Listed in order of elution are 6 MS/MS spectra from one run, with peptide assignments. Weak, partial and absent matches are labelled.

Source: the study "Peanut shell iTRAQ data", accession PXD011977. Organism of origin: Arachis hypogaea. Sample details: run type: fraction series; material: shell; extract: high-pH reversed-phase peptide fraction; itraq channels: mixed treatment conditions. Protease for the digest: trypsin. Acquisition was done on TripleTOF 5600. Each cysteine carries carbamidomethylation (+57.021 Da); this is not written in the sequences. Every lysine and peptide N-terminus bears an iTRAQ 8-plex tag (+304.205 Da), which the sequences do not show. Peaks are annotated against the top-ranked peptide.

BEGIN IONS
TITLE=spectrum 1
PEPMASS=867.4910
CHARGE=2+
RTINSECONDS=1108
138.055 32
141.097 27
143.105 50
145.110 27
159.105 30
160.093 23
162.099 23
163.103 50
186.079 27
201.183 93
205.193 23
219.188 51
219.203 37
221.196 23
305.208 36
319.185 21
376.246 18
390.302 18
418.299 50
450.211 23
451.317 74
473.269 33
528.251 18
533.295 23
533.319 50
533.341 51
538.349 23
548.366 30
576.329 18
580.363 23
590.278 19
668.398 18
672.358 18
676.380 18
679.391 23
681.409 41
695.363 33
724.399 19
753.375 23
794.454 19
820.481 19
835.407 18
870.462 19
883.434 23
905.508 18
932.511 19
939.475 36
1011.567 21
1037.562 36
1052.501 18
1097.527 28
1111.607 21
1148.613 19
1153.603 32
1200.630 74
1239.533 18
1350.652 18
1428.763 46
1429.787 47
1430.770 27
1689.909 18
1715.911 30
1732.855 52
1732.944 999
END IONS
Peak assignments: y(1)+ (451.317) | y(2)+ (580.363) | y(3)+ (681.409) | y(7)+ (1037.562) | y(8)+ (1200.630) | b(1)+ (418.299) | b(2)+ (533.319) | b(6)+ (939.475) | b(8)+ (1153.603) | y(5)-H2O+ (905.508) | a(1)+ (390.302) | a(3)+ (668.398)
Peptide call: IDYGGELTEK via the M+1 peak
How sure: 0.99
Not ruled out: none close
Share of listed intensity explained: 16%
Backbone bonds with an ion: 7 of 9
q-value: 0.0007
Neutral mass: 1732.967 Da (M+1 peak)
Residues the ladder does not order: G4-E6

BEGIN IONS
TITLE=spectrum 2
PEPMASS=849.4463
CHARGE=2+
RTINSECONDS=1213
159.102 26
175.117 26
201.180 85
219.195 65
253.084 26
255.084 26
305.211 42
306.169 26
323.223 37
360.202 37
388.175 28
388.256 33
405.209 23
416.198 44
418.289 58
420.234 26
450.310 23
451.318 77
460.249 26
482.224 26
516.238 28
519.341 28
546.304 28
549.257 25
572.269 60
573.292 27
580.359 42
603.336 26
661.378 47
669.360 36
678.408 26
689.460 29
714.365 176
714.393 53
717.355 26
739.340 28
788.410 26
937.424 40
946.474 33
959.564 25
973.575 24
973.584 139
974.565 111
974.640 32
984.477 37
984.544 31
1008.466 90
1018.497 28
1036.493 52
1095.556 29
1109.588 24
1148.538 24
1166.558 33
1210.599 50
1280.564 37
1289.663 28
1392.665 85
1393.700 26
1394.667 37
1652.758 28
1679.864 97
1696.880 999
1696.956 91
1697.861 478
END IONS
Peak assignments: y(1)+ (175.117) | y(7)+ (717.355) | y(9)+ (937.424) | y(10)+ (1036.493) | b(1)+ (418.289) | b(3)+ (661.378) | b(7)+ (1095.556) | b(8)+ (1210.599) | y(10)-H2O+ (1018.497) | y(11)-NH3+ (1148.538) | cleaved tag (305.211)
Peptide call: LNEVGYDDVGGVR via the M+1 peak
How sure: 0.80
Not ruled out: none close
Neutral mass: 1696.878 Da (M+1 peak)

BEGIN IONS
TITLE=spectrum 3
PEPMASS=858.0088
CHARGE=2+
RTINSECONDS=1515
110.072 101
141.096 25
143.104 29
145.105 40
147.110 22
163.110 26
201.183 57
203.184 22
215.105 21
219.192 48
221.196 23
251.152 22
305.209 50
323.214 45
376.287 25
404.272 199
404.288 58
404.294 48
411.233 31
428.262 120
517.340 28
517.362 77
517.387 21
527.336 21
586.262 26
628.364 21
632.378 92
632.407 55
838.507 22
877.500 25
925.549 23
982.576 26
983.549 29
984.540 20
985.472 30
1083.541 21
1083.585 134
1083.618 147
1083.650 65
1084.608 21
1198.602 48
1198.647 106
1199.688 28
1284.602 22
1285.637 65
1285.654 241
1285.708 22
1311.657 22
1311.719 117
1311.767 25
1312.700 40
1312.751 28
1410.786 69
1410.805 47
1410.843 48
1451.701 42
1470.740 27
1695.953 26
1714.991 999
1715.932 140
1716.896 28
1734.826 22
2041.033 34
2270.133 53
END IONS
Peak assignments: y(4)+ (428.262) | y(5)+ (527.336) | y(8)+ (838.507) | y(9)+ (925.549) | y(10)+ (982.576) | y(11)+ (1083.618) | y(12)+ (1198.647) | y(13)+ (1311.719) | b(1)+ (404.288) | b(2)+ (517.362) | b(6)+ (877.500) | y(4)-NH3+ (411.233) | a(1)+ (376.287)
Peptide call: VLN(deam)TGSPITVPVGR
How sure: 0.98
Not ruled out: none close
Share of listed intensity explained: 19%
Backbone bonds with an ion: 8 of 13
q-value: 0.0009
Neutral mass: 1714.003 Da
Residues the ladder does not order: P7-T9, P11-R14

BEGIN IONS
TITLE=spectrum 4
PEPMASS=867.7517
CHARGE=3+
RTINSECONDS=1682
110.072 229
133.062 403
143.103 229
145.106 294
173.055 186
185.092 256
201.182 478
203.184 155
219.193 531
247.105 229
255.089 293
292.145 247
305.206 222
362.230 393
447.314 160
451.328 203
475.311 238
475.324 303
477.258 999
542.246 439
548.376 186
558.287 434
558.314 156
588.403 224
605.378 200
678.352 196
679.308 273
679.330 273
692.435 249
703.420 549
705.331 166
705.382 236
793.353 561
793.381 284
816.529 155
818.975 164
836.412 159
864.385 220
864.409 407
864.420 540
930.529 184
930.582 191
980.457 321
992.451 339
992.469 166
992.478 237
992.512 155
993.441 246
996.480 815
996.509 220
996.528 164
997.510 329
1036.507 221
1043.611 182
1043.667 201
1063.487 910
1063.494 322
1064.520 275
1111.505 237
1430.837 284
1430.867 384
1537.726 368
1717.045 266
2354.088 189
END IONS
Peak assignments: y(1)+ (133.062) | y(3)+ (247.105) | y(6)+ (558.287) | y(10)+ (996.480) | y(11)+ (1111.505) | y(15)+ (1537.726) | b(1)+ (362.230) | b(2)+ (477.258) | y(2)-NH3+ (173.055) | int. PSIED (542.246) | H immonium (110.072)
Peptide call: GN(deam)SNNAQAPSIEDPGHFPTLGGN via the M+2 peak
How sure: 0.60
Not ruled out: none close
Neutral mass: 2600.233 Da (M+2 peak)

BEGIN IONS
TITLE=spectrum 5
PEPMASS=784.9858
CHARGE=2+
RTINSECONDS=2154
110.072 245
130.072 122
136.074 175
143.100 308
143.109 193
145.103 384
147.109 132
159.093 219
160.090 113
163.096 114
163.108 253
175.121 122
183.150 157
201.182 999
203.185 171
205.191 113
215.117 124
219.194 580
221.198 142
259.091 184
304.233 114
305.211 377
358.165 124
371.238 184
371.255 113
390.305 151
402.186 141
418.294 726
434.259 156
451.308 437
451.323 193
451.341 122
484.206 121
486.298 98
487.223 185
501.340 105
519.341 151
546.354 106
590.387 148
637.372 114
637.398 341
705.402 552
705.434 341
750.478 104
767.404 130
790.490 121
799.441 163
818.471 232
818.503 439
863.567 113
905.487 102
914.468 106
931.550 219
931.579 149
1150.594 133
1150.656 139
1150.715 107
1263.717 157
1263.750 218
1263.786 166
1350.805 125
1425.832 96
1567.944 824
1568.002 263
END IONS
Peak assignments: y(1)+ (451.323) | y(2)+ (637.398) | y(3)+ (750.478) | y(4)+ (863.567) | y(7)+ (1150.656) | b(1)+ (418.294) | b(2)+ (519.341) | b(3)+ (590.387) | b(4)+ (705.402) | b(5)+ (818.503) | b(6)+ (931.579) | b(2)-H2O+ (501.340) | a(1)+ (390.305) | W immonium (159.093) | cleaved tag (305.211)
Peptide call: LTADLIWK via the M+1 peak
How sure: 0.99
Not ruled out: none close
Share of listed intensity explained: 28%
Backbone bonds with an ion: 7 of 7
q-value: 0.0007
Neutral mass: 1567.957 Da (M+1 peak)
Residues the ladder does not order: none

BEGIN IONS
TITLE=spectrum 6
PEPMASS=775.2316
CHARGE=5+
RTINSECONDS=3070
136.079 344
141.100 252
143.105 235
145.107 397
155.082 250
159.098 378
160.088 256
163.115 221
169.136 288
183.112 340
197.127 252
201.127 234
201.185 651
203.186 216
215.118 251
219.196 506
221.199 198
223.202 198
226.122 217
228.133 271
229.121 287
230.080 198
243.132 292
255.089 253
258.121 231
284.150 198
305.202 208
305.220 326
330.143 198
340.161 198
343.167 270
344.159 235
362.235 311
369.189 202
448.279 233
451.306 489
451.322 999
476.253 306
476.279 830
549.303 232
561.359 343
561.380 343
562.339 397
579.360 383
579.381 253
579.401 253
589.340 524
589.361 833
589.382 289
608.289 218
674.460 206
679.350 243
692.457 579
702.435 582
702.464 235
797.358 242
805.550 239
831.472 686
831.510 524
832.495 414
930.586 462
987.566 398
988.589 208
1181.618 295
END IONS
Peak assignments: y(1)+ (451.322) | y(2)+ (579.381) | y(3)+ (692.457) | y(4)+ (805.550) | b(1)+ (362.235) | b(2)+ (476.279) | b(3)+ (589.361) | b(4)+ (702.435) | b(5)+ (831.472) | b(7)+ (987.566) | y(2)-NH3+ (562.339) | a(2)+ (448.279) | a(3)+ (561.359) | int. PQN (340.161)
Peptide call: GNILEVGPQNASQVTLSSPVLNEGDLELLQK via the M+1 peak
How sure: 0.50
Not ruled out: GNILEVGPQN(deam)ASQVTLSSPVLNEGDLELLQK (0.15); GNILEVGPQNASQVTLSSPVLN(deam)EGDLELLQK (0.15)
A deamidated peptide is hard to tell from a heavier isotope of the unmodified one.
Neutral mass: 3871.122 Da (M+1 peak)